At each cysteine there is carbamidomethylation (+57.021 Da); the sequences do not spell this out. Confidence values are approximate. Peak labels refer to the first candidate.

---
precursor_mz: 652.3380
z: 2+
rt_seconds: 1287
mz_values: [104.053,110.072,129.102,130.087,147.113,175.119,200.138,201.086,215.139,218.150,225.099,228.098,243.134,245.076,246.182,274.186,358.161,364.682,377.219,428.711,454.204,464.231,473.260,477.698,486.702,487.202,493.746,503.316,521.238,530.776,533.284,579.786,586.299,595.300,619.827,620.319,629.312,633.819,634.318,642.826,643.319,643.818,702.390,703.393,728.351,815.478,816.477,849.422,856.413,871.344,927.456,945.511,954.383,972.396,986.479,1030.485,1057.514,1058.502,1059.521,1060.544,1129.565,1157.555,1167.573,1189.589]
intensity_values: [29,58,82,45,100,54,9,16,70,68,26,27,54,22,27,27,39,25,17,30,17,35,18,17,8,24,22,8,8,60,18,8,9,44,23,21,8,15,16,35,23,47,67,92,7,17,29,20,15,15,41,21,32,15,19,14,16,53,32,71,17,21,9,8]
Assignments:
y1 +K	147.113
y2 +V	246.182
y3 +M	377.219
b6	728.351
b6²⁺	364.682
b7 +Q	856.413
b7²⁺	428.711
b8 +A	927.456
b8²⁺	464.231
b9 +M	1058.502
b10 +V	1157.555
y1-H2O	129.102
y1-NH3	130.087
y10-H2O	1129.565
b9-NH3²⁺	521.238
precursor-H2O²⁺	643.319
precursor-NH3²⁺	643.818
immonium M	104.053
Likeliest peptide: REEELAQAMVK
Assignment confidence: confident, 99%
Modified residues: none; Chemical formula: C54H94N16O19S; Monoisotopic mass: 1302.6602 Da; Backbone bonds with an ion: 5 of 10; From protein: Myosin heavy chain, non-muscle (PSYICH_LOCUS2261, A0A9P0CKH4); Organism: Psylliodes chrysocephalus; Stretches of unproven order: R1-A6

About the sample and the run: Source organism: Psylliodes chrysocephalus. The sample: material: whole body, adult females (pool of 4). Protein digestion was performed with trypsin. Which instrument and fragmentation? Q Exactive and HCD.